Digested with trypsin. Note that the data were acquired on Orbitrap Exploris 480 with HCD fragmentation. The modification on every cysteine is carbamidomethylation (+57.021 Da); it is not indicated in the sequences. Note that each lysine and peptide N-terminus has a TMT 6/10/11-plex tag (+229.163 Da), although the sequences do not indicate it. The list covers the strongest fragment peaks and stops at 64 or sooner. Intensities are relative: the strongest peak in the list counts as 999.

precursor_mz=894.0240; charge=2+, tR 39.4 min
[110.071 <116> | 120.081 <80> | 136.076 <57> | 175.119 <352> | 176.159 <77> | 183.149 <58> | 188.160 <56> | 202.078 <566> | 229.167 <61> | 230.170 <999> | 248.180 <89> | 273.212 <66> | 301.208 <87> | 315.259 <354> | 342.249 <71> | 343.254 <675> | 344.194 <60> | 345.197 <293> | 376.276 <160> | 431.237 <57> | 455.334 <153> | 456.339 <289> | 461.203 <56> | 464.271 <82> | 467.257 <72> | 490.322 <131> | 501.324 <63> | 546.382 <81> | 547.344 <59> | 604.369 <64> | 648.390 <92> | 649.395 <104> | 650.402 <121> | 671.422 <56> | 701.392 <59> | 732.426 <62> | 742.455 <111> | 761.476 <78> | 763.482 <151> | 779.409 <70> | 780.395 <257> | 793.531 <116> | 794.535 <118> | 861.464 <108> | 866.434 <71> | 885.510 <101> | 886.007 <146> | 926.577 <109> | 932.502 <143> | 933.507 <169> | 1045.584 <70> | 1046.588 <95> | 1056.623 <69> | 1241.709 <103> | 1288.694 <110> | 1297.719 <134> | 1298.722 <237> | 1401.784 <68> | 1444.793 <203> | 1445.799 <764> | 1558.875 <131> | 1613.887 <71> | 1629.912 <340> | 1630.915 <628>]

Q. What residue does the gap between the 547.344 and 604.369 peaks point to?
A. The spacing comes out at 57.025. That corresponds to glycine (G), residue mass 57.021.

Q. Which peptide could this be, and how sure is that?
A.
- IFGGQEAIAGNIIVR (confidence 0.99)

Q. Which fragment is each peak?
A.
230.170,tag ion
343.254,b1
315.259,a1
175.119,y1
1444.793,y14
933.507,b7 isotope
886.007,p-NH3++ isotope
932.502,b7
1297.719,y13
490.322,b2
742.455,y7
926.577,y9
861.464,b6
885.510,p-NH3++
120.081,imm. F
1045.584,b8
604.369,b4
732.426,b5
547.344,b3
671.422,y6

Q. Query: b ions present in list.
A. b1, b2, b3, b4, b5, b6, b7 and b8.